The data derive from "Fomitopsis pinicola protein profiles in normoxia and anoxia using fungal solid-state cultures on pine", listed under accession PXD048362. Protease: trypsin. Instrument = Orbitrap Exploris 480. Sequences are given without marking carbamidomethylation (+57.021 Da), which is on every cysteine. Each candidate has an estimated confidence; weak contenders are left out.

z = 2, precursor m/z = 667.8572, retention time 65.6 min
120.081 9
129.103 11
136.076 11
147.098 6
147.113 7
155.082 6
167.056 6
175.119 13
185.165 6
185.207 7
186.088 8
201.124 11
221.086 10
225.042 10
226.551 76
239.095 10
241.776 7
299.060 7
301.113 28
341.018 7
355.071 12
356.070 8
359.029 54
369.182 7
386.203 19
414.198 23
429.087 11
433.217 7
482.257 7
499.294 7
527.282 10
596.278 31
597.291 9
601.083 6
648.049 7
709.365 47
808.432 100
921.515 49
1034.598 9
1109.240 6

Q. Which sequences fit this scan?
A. GGADLIVLYNSGR
Estimated confidence: 99%

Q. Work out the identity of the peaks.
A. 136.076: imm. Y | 175.119: y(1) | 186.088: b(3) | 301.113: b(4) | 386.203: a(5) | 414.198: b(5) | 433.217: y(4) | 527.282: b(6) | 596.278: y(5) | 709.365: y(6) | 808.432: y(7) | 921.515: y(8) | 1034.598: y(9)

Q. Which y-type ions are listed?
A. y1, y4, y5, y6, y7, y8 and y9.

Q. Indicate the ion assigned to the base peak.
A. The signal at m/z 808.432 corresponds to y(7), namely the last 7 residues (VLYNSGR), charge 1+.

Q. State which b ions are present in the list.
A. b3, b4, b5 and b6.

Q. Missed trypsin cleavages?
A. There are none.